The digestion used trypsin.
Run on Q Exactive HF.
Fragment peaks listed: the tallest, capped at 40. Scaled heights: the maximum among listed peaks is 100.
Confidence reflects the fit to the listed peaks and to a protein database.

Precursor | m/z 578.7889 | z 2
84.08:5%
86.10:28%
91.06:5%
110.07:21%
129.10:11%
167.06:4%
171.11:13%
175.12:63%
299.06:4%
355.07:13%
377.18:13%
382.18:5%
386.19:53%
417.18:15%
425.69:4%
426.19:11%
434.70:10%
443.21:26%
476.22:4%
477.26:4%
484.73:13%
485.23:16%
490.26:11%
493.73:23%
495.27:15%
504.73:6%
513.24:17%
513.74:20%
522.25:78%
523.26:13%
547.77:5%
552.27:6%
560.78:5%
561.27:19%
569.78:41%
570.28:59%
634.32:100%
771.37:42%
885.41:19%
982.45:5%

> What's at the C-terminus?
R, arginine.

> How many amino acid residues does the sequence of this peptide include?
Peptide length = 11 residues.

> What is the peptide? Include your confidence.
IGTNHGSLSDR [99%]

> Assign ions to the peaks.
175.12  y1
377.18  y3
490.26  y4
634.32  y6
771.37  y7
386.19  y7 2+
885.41  y8
443.21  y8 2+
493.73  y9 2+
522.25  y10 2+
171.11  b2
523.26  b5
982.45  b10
434.70  y8-NH3 2+
484.73  y9-H2O 2+
485.23  y9-NH3 2+
513.24  y10-H2O 2+
513.74  y10-NH3 2+
495.27  a5
569.78  precursor-H2O 2+
570.28  precursor-NH3 2+
86.10  L/I immonium
110.07  H immonium

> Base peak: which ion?
m/z: 634.32 | Ion: y6 | Description: the last 6 residues (GSLSDR), charge 1+

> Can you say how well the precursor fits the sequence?
m/z (calc) = 578.7889; error = 0.0 ppm.